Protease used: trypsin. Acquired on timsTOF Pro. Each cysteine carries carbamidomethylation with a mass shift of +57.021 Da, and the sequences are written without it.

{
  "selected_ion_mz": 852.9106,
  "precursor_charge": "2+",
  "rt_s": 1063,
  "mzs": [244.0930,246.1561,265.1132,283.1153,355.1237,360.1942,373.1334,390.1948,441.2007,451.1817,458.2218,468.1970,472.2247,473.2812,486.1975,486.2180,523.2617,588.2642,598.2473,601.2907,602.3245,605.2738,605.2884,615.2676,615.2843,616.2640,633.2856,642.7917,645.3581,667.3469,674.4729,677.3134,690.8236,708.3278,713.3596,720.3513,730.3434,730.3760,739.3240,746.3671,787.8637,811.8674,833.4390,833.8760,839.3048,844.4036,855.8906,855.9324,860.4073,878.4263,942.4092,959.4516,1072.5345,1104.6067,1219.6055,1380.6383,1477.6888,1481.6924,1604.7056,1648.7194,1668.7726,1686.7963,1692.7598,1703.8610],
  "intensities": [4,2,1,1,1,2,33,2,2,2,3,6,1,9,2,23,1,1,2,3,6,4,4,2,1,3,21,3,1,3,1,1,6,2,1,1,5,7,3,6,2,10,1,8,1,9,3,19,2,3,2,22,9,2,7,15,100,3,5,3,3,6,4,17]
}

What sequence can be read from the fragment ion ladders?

The precursor has m/z 852.9106 and charge 2+, which gives a neutral mass of 1703.807 Da.

We read the y series from the C-terminus, starting from water plus a proton (19.018):
y2 246.1561: +227.1383 = a gap, perhaps A + R, or L/I + N, or Q + V
y3 360.1942: +114.0381 = N
y4 473.2812: +113.0870 = L/I
y5 602.3245: +129.0433 = E
y6 730.3760: +128.0515 = Q
y8 959.4516: +229.0756 = a gap, perhaps D + N
y9 1072.5345: +113.0829 = L/I
y10 1219.6055: +147.0710 = F
The gap from the last y ion to the whole peptide (MH+) is 485.21, which corresponds to a gap (residues unknown)

Here is the b series, read from the N-terminus and starting from a proton (1.007):
b2 244.0930: +243.0857 = a gap, perhaps D + Q, or E + N, or G + W
b3 373.1334: +129.0404 = E
b4 486.2180: +113.0846 = L/I
b5 633.2856: +147.0676 = F
b6 746.3671: +113.0815 = L/I
b7 860.4073: +114.0402 = N

From b 860.4073, y 730.3760 and the neutral mass: 115.04 = D

That gives [243.0857 Da]ELFLNDQELN[227.1383 Da]; these steps do not settle the rest. Each L may be isoleucine.

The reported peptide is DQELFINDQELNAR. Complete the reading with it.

DQ weighs 243.086, for the gap of 243.0857.
AR weighs 227.138, for the gap of 227.1383.
The whole peptide comes to 1703.811 Da, against 1703.807 measured.

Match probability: 0.99
Assignments:
* 244.09 = b2
* 246.16 = y2
* 355.12 = b3-18
* 360.19 = y3
* 373.13 = b3
* 458.22 = a4
* 473.28 = y4
* 486.22 = b4
* 601.29 = y10-18(2+)
* 602.32 = y5
* 605.29 = a5
* 615.28 = b5-18
* 616.26 = b5-17
* 633.29 = b5
* 713.36 = y6-17
* 730.38 = y6
* 746.37 = b6
* 844.40 = parent-17(2+)
* 860.41 = b7
* 959.45 = y8
* 1072.53 = y9
* 1219.61 = y10